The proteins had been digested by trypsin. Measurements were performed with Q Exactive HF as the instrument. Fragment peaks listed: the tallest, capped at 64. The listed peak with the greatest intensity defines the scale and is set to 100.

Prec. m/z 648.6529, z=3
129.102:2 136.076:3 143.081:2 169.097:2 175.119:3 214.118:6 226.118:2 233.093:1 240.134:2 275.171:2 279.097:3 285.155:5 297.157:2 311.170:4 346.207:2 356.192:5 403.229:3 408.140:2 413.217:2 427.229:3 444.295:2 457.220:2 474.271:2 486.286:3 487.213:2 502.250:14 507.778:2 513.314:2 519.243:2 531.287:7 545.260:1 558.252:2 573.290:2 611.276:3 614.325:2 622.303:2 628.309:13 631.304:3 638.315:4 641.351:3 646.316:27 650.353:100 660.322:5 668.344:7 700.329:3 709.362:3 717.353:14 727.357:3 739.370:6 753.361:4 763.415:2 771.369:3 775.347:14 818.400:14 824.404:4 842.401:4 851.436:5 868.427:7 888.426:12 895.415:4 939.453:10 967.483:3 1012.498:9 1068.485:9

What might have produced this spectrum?
AAAAAAGAADTAAAATAN(+0.98)GAGAAGK
Assignment confidence: 0.99
Not ruled out: none

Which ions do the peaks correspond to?
y3 +AGK at 275.17; y4 +A at 346.21; y5 +G at 403.23; y6 +A at 474.27; y7 +G at 531.29; y8 +N(+0.98) at 646.32; y9 +A at 717.35; y10 +T at 818.40; b2 +AA at 143.08; b3 +A at 214.12; b4 +A at 285.16; b5 +A at 356.19; b6 +A at 427.23; b11 at 842.40; y1-H2O at 129.10; y9-NH3 at 700.33; b12-H2O at 895.42